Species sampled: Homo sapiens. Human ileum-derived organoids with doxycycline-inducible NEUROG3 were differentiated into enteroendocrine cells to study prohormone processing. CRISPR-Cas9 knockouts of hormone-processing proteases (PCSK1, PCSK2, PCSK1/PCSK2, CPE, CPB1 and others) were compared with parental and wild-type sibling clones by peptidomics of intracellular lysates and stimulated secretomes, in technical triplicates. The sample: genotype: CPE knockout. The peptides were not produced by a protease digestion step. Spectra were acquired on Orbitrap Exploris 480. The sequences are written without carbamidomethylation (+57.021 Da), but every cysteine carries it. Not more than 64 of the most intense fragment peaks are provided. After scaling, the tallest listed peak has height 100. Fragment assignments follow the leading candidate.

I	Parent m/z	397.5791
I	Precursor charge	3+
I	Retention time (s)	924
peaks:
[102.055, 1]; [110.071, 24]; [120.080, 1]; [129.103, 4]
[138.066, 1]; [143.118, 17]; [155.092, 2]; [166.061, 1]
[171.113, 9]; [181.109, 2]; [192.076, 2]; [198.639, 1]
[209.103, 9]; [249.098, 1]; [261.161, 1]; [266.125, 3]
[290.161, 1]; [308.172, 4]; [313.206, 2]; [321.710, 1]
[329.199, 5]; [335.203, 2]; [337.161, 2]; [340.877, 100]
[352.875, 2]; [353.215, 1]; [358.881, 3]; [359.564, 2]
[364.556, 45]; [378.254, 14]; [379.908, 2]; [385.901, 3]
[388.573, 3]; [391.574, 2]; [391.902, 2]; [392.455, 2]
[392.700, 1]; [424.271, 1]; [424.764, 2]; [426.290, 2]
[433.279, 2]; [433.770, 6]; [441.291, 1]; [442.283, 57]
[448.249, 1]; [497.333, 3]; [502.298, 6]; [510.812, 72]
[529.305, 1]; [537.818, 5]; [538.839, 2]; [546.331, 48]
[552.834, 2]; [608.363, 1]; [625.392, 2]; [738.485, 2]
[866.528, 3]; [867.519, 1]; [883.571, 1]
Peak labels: imm H (110.071), a2 (143.118), b2 (171.113), int(AH-CO) (181.109), int(AH) (209.103), int(HQ) (266.125), b3-H2O (290.161), b3 (308.172), y2-NH3 (313.206), y5 2+ (321.710), int(AHQ) (337.161), y8 3+ (340.877), y9 3+ (364.556), y6 2+ (378.254), prec-H2O 3+ (391.574), prec-NH3 3+ (391.902), y3-NH3 (426.290), y7-NH3 2+ (433.770), y7 2+ (442.283), y4-NH3 (497.333), y8-NH3 2+ (502.298), y8 2+ (510.812), y9-NH3 2+ (537.818), y9 2+ (546.331), y5-NH3 (625.392), y7-NH3 (866.528)
Proposed peptide: VAHQLQALRR-[-0.9840] (near certain, 99%)
Modifications: amidation on the C-terminus
Molecular formula: C51H91N21O12
Mass error: -0.1 ppm
Intensity explained: 88%
Backbone bonds with an ion: 5 of 9
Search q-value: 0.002